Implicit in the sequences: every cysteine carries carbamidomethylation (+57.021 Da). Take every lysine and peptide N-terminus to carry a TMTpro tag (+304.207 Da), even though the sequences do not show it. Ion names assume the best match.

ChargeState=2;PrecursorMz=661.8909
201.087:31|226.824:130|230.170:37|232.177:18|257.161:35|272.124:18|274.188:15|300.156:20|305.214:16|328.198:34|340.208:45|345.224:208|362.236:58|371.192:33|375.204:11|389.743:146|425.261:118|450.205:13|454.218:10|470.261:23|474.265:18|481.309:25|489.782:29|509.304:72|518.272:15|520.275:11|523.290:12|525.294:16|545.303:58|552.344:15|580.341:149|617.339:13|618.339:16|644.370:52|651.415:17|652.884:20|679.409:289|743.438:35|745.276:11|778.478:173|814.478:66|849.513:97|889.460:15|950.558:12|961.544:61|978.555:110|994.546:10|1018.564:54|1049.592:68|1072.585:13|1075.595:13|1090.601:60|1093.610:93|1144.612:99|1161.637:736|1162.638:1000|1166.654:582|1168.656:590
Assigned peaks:
* 274.19 = y2 +VR
* 345.22 = y3 +A
* 474.27 = y4 +E
* 545.30 = y5 +A
* 644.37 = y6 +V
* 743.44 = y7 +V
* 814.48 = y8 +A
* 961.54 = y9 +F
* 362.24 = b1 +G
* 509.30 = b2 +F
* 580.34 = b3 +A
* 679.41 = b4 +V
* 778.48 = b5 +V
* 849.51 = b6 +A
* 978.56 = b7 +E
* 1049.59 = b8 +A
* 257.16 = y2-NH3
* 328.20 = y3-NH3
* 481.31 = a2
* 552.34 = a3
* 651.42 = a4
* 950.56 = a7
* 652.88 = parent-H2O 2+
* 272.12 = internal AEA
* 300.16 = internal VAE
* 371.19 = internal VAEA
* 305.21 = cleaved tag
Ranking:
1. GFAVVAEAVR, probability 0.99
Modified residues: only the fixed ones; Chemical formula: C54[13C]7H100N14[15N]2O16; Precursor mass error: -0.5 ppm; Cleavages seen: 8 of 9; Measured neutral mass: 1321.767 Da; Order not shown by the fragments: V9-R10

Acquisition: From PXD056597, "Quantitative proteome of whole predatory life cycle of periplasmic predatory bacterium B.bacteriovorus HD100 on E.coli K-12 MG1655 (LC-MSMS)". The sample was sourced from Bdellovibrio bacteriovorus HD100. Experimental condition: strain: HD100 and K-12 MG1655; material: cell pellet; genotype: wild type; medium: Ca/HEPES buffer. enzyme=trypsin. Data were collected on Orbitrap Fusion Lumos.